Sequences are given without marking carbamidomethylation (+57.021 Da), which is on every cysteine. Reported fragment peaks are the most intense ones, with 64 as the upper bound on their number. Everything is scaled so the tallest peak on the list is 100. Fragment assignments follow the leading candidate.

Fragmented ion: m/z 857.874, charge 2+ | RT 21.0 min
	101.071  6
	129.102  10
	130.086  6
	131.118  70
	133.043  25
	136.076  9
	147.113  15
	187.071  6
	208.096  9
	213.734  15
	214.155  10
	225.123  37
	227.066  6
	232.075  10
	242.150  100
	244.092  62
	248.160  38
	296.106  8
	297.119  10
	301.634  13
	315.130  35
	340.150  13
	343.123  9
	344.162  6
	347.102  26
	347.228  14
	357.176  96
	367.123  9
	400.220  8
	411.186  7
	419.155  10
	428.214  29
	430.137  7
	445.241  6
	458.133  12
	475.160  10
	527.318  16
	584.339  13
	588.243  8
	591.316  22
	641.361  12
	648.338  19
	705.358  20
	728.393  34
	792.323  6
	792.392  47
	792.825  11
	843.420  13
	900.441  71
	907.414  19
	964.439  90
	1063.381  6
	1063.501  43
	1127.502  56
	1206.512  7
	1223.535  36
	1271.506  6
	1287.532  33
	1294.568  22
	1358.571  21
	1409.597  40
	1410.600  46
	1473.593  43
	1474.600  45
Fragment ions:
mz,ion
101.07,imm Q
129.10,y1-H2O
130.09,y1-NH3
133.04,imm C(cam)
136.08,imm Y
147.11,y1
187.07,int. DA
214.16,a2
225.12,b2-NH3
232.08,int. AC
242.15,b2
244.09,int. QD
248.16,y2
315.13,int. QDA
340.15,b3-NH3
344.16,int. PM[Oxidation]V
347.10,int. DAC
347.23,y3
357.18,b3
400.22,a4
411.19,b4-NH3
428.21,b4
475.16,int. QDAC
527.32,y5-CH4SO
584.34,y6-CH4SO
588.24,b5
591.32,y5
641.36,y7-CH4SO
648.34,y6
705.36,y7
728.39,y8-CH4SO
792.32,y15-H2O++
792.39,y8
792.83,y15-NH3++
843.42,y9-CH4SO
900.44,y10-CH4SO
907.41,y9
964.44,y10
1063.50,y11-CH4SO
1127.50,y11
1223.54,y12-CH4SO
1287.53,y12
1294.57,y13-CH4SO
1358.57,y13
1409.60,y14-CH4SO
1410.60,y14-CH4SO isotope
1473.59,y14
1474.60,y14 isotope
Ranked matches:
1. IQDACYGDSGGPM[Oxidation]VTK (60%)
2. IQDACYGDSGGP[Oxidation]MVTK (40%)
Localization is not certain.
Neutral mass: 1713.733 Da

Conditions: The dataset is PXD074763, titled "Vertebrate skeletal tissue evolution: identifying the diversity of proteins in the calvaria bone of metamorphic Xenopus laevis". Species: Xenopus laevis. Sample conditions: material: calvaria bone (frontoparietal); time: stage NF60 (metamorphic tadpole). Digest: trypsin. The measurements used Q Exactive HF-X as the mass spectrometer and HCD for fragmentation.